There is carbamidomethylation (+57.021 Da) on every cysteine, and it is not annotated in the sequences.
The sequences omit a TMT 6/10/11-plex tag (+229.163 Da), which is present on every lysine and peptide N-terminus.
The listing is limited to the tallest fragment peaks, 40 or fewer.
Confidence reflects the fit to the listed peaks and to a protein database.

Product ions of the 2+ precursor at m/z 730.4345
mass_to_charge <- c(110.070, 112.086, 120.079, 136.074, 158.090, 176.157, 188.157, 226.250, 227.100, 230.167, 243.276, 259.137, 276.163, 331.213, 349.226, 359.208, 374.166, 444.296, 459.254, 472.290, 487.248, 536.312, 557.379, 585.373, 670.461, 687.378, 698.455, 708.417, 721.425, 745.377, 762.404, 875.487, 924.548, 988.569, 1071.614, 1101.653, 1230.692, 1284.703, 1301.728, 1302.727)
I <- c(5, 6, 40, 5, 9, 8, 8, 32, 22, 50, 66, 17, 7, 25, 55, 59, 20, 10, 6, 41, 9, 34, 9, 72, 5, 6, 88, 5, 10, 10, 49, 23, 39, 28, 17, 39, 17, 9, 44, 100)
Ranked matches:
#1 ELLLPEFITR (99%)
Modifications: only the fixed ones
Monoisotopic mass: 1458.8649 Da
Mass error: -7.2 ppm
Bonds covered: 7 of 9
Order taken from the database: P5-E6, T9-R10
Fragment assignments: [(276.163, "y2"), (536.312, "y4"), (762.404, "y6"), (875.487, "y7"), (988.569, "y8"), (1101.653, "y9"), (359.208, "b1"), (472.290, "b2"), (585.373, "b3"), (698.455, "b4"), (924.548, "b6"), (1071.614, "b7"), (158.090, "y1-NH3"), (259.137, "y2-NH3"), (745.377, "y6-NH3"), (331.213, "a1"), (444.296, "a2"), (557.379, "a3"), (670.461, "a4"), (721.425, "precursor-H2O²⁺"), (227.100, "internal PE"), (374.166, "internal PEF"), (487.248, "internal LPEF"), (112.086, "immonium R-NH3"), (120.079, "immonium F"), (230.167, "intact tag")]

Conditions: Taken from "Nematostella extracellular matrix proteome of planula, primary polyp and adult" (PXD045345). The biological source of the sample is Nematostella vectensis. Cleavage enzyme: trypsin. Data were collected on Q Exactive.